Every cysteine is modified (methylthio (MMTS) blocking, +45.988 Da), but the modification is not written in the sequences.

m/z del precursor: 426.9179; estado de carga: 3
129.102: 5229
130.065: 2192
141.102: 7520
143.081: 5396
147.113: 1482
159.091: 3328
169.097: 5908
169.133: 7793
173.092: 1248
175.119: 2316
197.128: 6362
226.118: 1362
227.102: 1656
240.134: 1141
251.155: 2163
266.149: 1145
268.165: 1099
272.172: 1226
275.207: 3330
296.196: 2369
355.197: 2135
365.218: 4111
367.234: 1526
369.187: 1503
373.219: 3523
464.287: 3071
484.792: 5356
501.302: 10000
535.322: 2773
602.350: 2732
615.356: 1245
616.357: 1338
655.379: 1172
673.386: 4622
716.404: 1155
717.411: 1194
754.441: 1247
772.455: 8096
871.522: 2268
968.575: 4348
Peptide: AAPAPVVATPEKK, secure
Modifications: none
Formula: C58H99N15O17
Precursor mass error: -1.9 ppm
Intensity explained: 84%
Cleavages seen: 10 of 12
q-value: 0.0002
Observed mass: 1277.732 Da
Order taken from the database: P10-E11
Identified fragments:
ion	m/z
y4	501.30
y7	772.46
internal PV-CO	169.13
internal AP-CO	141.10
internal PV	197.13
internal AP	169.10
b2	143.08
y9 2+	484.79
y1-H2O	129.10
y6	673.39
y9	968.58
internal PAPV	365.22
y2	275.21
internal PAPVV	464.29
internal PAPVVA	535.32
y5	602.35
internal PVV	296.20
y8	871.52
y4 2+	251.16
internal PEK	355.20
internal PE	227.10
internal APVV	367.23
y1	147.11
internal AT	173.09
y7-H2O	754.44
y6-H2O	655.38
internal PAP	266.15
b3	240.13
internal APV	268.17

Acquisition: The sample under study is from Marchantia polymorpha. Protein digestion was performed with trypsin. The spectra come from Orbitrap Exploris 480, and fragmentation was by HCD.